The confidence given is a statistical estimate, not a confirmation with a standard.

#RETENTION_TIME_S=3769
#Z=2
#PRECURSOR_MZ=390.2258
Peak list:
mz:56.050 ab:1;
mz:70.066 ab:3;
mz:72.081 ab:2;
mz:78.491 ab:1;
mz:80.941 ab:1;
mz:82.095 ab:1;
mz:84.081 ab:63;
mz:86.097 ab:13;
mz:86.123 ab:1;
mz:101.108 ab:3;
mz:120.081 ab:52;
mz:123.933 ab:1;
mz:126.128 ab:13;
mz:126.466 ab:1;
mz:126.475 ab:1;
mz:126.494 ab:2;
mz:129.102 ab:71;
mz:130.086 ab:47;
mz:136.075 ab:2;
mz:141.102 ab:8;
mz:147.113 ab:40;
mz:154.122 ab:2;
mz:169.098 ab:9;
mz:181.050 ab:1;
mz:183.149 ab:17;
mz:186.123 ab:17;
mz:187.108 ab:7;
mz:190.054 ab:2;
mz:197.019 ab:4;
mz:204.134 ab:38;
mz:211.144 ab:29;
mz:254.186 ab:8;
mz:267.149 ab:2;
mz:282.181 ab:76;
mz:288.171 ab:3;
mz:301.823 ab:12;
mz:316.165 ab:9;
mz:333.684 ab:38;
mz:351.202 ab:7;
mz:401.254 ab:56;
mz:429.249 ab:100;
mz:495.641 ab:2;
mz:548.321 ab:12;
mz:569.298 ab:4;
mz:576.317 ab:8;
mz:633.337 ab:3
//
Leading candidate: DGKKFGK (80%); alternatively anything else (20%)
Measured neutral mass: 778.437 Da
Marked peaks:
imm(K-NH3)	84.081
imm(K)	101.108
imm(F)	120.081
y1-H2O	129.102
y1-NH3	130.086
y1	147.113
y2-H2O	186.123
y2-NH3	187.108
y2	204.134
y3	351.202
a4	401.254
b4	429.249
a5	548.321
b5	576.317
b6	633.337

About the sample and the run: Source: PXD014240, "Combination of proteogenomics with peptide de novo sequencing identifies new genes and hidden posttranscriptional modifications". The sample under study is from Sordaria macrospora. Protease used: trypsin.